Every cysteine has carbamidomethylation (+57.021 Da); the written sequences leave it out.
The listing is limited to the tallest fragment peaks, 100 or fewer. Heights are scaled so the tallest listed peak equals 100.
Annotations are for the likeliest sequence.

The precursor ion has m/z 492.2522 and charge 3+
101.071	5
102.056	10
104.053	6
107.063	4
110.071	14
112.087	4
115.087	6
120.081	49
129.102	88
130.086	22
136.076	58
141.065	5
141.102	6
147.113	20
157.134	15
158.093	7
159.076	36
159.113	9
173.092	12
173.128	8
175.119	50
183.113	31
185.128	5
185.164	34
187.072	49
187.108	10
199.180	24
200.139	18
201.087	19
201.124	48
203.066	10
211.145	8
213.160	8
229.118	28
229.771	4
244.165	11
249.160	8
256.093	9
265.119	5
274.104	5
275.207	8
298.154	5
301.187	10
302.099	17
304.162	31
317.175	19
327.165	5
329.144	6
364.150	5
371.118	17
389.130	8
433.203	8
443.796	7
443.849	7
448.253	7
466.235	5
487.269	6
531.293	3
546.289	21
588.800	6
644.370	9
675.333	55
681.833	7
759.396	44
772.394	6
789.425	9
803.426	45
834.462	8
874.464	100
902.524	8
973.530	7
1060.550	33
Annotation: {"y1+ +R": 175.119, "y2+ +E": 304.162, "y3+ +E": 433.203, "y4+ +L": 546.289, "y5+ +E": 675.333, "y6+ +K": 803.426, "y7+ +A": 874.464, "y8+ +V": 973.530, "y8++": 487.269, "y9+ +S": 1060.550, "b2+ +LD": 229.118, "y1-NH3+": 158.093, "a2+": 201.124, "int ADS-H2O": 256.093, "int ADS": 274.104, "int DAD": 302.099, "int DADS": 389.130, "imm(E)": 102.056, "imm(R-NH3)": 112.087}
Peptide matches:
* LDADSVAKELEER 99%
PTMs: none | Elemental formula: C61H103N17O25 | Backbone bonds with an ion: 10 of 12 | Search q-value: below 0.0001 | Measured neutral mass: 1473.735 Da | Residues whose order the peaks leave open: L1-D2, A3-D4

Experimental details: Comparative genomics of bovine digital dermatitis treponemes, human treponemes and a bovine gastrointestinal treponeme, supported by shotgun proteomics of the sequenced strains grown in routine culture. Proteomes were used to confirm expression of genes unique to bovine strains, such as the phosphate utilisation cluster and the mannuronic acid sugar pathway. Recorded for this sample: material: cell pellet. The protein sample was treated with trypsin for digestion. Instrument: Q Exactive.